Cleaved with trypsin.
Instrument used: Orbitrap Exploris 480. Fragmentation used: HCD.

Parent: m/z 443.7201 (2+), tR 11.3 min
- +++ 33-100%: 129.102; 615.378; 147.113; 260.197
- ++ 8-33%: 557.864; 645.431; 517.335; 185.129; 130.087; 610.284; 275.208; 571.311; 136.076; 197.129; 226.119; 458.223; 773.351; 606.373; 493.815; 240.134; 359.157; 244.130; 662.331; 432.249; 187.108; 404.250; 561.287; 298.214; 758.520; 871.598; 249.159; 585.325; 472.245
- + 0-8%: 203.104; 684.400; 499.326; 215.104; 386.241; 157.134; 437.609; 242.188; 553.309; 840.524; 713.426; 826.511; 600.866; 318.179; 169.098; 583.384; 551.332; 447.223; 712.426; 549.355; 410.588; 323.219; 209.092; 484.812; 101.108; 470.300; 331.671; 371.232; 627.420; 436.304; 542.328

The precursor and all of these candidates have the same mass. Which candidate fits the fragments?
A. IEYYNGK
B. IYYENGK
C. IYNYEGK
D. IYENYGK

Option B. Matches (b and y ions) = 3 for A, 5 for B, 3 for C and 3 for D.

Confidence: almost certain, 99%
Ions assigned:
* 101.11 = imm. K
* 129.10 = y1-18
* 130.09 = y1-17
* 136.08 = imm. Y
* 147.11 = y1
* 187.11 = y2-17
* 249.16 = a2
* 318.18 = y3
* 447.22 = y4
* 610.28 = y5
* 773.35 = y6
Likely interfering peptide: VDKDLIKIEKK/3 at m/z 443.61, with b2 215.10, y2 275.21, y3 404.25, y4 517.34, b5 571.31, y5 645.43, b6 684.40, y6 758.52, y7 871.60